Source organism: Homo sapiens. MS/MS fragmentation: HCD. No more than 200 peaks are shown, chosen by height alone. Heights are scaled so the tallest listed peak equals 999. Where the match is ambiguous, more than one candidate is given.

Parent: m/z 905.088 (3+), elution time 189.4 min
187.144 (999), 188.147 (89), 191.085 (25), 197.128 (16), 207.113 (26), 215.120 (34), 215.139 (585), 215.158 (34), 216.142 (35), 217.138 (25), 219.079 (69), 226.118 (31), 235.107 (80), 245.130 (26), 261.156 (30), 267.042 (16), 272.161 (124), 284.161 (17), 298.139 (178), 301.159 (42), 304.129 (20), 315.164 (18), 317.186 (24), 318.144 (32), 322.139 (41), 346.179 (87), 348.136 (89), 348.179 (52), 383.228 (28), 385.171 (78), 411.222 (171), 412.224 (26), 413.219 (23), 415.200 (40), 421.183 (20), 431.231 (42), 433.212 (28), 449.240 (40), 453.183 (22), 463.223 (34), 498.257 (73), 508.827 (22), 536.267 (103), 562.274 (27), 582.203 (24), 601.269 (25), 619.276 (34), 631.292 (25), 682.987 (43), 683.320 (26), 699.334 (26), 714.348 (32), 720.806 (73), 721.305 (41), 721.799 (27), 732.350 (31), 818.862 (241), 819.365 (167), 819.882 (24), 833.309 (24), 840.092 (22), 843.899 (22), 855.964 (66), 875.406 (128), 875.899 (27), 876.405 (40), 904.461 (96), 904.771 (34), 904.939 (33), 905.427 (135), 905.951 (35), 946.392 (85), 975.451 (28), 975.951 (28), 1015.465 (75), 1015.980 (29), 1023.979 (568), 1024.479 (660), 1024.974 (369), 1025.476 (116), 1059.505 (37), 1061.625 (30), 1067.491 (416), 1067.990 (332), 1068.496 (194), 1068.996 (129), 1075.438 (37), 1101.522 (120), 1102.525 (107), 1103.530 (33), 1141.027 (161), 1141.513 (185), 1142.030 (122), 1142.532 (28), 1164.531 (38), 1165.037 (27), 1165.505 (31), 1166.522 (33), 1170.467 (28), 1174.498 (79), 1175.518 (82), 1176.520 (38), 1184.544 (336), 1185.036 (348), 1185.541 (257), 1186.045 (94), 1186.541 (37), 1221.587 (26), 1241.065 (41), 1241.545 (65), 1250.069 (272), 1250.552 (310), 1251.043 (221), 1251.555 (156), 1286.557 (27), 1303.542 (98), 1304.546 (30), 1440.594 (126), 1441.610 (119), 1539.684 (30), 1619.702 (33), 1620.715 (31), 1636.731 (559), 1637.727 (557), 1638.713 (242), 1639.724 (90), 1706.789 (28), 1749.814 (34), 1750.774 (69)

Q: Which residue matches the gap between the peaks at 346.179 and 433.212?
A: Subtraction gives 87.033, which matches the residue mass of serine (S) (87.032).

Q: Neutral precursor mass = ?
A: From (m/z − 1.00728) × 3 we get 2712.242 Da.

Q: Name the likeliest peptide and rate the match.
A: TLMSFSPAEIPVHEVEC(cam)SYSTSNK
Match confidence: confident

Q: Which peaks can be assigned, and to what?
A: [(187.144, "a2"), (188.147, "a2 isotope"), (191.085, "internal MS-CO"), (197.128, "b2-H2O"), (207.113, "internal SF-CO"), (215.139, "b2"), (216.142, "b2 isotope"), (219.079, "internal MS"), (235.107, "internal SF"), (261.156, "y2"), (298.139, "internal PAE"), (304.129, "internal SFS-H2O"), (322.139, "internal SFS"), (346.179, "b3"), (385.171, "y7-NH3(2+)"), (411.222, "internal PAEI"), (412.224, "internal PAEI isotope"), (415.200, "b4-H2O"), (431.231, "y4-H2O"), (433.212, "b4"), (449.240, "y4"), (453.183, "internal MSFS"), (536.267, "y5"), (562.274, "b5-H2O"), (699.334, "y6"), (720.806, "y12(2+)"), (721.305, "y12(2+) isotope"), (818.862, "y14(2+)"), (819.365, "y14(2+) isotope"), (875.406, "y15(2+)"), (946.392, "y8"), (975.451, "y17(2+)"), (975.951, "y17(2+) isotope"), (1015.465, "y18-NH3(2+)"), (1023.979, "y18(2+)"), (1024.479, "y18(2+) isotope"), (1024.974, "y18(2+) 2nd isotope"), (1025.476, "y18(2+) 3rd isotope"), (1059.505, "b10-H2O"), (1067.491, "y19(2+)"), (1067.990, "y19(2+) isotope"), (1068.496, "y19(2+) 2nd isotope"), (1068.996, "y19(2+) 3rd isotope"), (1075.438, "y9"), (1141.027, "y20(2+)"), (1174.498, "y10"), (1184.544, "y21(2+)"), (1185.036, "y21(2+) isotope"), (1185.541, "y21(2+) 2nd isotope"), (1186.045, "y21(2+) 3rd isotope"), (1241.065, "y22-H2O(2+)"), (1241.545, "y22-NH3(2+)"), (1250.069, "y22(2+)"), (1303.542, "y11"), (1304.546, "y11 isotope"), (1440.594, "y12"), (1539.684, "y13"), (1619.702, "y14-NH3"), (1620.715, "y14-NH3 isotope"), (1636.731, "y14"), (1637.727, "y14 isotope"), (1749.814, "y15")]

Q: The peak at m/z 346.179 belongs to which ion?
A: m/z 346.179: b3, the first 3 residues (TLM), charge 1+.